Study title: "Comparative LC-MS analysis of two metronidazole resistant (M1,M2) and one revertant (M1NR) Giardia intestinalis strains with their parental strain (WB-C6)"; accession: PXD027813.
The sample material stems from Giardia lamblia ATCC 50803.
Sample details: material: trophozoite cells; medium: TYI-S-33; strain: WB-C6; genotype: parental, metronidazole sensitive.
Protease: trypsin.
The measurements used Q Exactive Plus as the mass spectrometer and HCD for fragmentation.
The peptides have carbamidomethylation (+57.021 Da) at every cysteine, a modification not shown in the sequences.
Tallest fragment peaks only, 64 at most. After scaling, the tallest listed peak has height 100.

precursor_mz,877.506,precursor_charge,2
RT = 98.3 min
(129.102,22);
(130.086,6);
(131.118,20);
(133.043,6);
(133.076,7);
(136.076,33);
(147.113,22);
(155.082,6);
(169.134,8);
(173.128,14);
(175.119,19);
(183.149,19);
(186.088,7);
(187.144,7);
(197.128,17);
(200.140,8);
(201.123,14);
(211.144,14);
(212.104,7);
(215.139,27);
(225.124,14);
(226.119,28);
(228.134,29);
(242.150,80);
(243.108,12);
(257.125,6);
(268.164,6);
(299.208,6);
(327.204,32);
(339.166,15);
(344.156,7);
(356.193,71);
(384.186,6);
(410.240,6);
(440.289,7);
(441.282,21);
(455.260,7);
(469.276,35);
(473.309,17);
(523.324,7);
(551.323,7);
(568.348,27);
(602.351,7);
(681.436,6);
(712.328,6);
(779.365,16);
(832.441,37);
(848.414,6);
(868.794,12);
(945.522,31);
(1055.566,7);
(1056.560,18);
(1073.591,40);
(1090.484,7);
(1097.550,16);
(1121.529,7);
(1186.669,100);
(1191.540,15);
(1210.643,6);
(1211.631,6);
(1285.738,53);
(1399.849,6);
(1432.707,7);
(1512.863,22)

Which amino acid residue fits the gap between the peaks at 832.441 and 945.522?
The residue mass of leucine or isoleucine (L/I) is 113.084, which matches the gap of 113.081.

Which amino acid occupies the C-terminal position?
Lysine (K).

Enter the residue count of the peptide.
15 residues.

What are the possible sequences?
LQNLVIQLTEENLVK (0.99)

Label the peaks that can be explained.
129.102 -> y1-H2O | 130.086 -> y1-NH3 | 147.113 -> y1 | 187.144 -> internal-LT-CO | 197.128 -> internal-LT-H2O | 200.140 -> internal-NL-CO | 215.139 -> internal-LT | 225.124 -> b2-NH3 | 228.134 -> internal-NL | 242.150 -> b2 | 243.108 -> internal-QN | 327.204 -> internal-NLV | 339.166 -> b3-NH3 | 356.193 -> b3 | 440.289 -> internal-NLVI | 441.282 -> a4 | 455.260 -> internal-QNLV | 469.276 -> b4 | 473.309 -> y4 | 551.323 -> b5-NH3 | 568.348 -> b5 | 602.351 -> y5 | 681.436 -> b6 | 832.441 -> y7 | 945.522 -> y8 | 1055.566 -> y9-H2O | 1056.560 -> y9-NH3 | 1073.591 -> y9 | 1186.669 -> y10 | 1285.738 -> y11 | 1512.863 -> y13

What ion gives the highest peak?
The ion y10 accounts for m/z 1186.669: the last 10 residues (IQLTEENLVK), charge 1+.

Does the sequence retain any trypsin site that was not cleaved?
No site was missed.

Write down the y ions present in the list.
y1, y4, y5, y7, y8, y9, y10, y11 and y13.